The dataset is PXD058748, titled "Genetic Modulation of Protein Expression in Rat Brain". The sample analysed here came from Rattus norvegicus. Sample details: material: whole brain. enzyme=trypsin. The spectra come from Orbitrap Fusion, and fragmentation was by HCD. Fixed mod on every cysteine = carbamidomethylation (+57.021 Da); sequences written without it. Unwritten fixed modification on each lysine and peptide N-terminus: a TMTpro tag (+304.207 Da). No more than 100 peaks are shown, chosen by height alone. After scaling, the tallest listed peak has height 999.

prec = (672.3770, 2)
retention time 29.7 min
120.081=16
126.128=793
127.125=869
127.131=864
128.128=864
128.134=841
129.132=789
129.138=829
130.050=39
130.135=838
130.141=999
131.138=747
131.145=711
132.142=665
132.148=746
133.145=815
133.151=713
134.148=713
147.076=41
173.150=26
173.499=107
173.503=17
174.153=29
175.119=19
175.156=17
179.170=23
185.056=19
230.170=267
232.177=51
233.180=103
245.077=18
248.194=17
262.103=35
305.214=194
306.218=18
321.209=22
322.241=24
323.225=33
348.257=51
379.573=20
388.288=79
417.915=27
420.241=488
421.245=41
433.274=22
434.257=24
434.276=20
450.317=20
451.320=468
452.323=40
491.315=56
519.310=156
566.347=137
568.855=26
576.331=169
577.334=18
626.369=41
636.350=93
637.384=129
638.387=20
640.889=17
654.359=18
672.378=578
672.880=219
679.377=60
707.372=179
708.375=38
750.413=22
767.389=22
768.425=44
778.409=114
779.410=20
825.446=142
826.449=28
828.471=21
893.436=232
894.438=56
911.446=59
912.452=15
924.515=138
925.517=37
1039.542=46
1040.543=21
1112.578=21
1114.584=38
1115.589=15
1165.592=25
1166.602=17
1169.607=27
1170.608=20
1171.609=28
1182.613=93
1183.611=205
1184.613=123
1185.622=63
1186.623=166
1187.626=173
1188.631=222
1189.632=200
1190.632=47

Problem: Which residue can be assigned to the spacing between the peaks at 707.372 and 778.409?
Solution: Gap 71.037: alanine (A), residue mass 71.037.

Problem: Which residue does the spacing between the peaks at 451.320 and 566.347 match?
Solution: The gap amounts to 115.027; the matching residue is aspartate (D) at residue mass 115.027.

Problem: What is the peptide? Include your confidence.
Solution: {"DVGMADK": "99%"}

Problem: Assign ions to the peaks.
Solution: 451.320 y1, 566.347 y2, 637.384 y3, 768.425 y4, 825.446 y5, 924.515 y6, 420.241 b1, 519.310 b2, 576.331 b3, 707.372 b4, 778.409 b5, 893.436 b6, 750.413 y4-H2O, 491.315 a2, 679.377 a4, 672.378 precursor 2+, 305.214 tag ion, 126.128 reporter ion, 127.125 reporter ion, 127.131 reporter ion, 128.128 reporter ion, 128.134 reporter ion, 129.132 reporter ion, 129.138 reporter ion, 130.135 reporter ion, 130.141 reporter ion, 131.138 reporter ion, 131.145 reporter ion, 132.142 reporter ion, 132.148 reporter ion, 133.145 reporter ion, 133.151 reporter ion, 134.148 reporter ion, 306.218 tag ion 13C, 421.245 b1 13C, 452.323 y1 13C, 577.334 b3 13C, 638.387 y3 13C, 672.880 precursor 2+ 13C, 708.375 b4 13C, 779.410 b5 13C, 826.449 y5 13C, 894.438 b6 13C, 925.517 y6 13C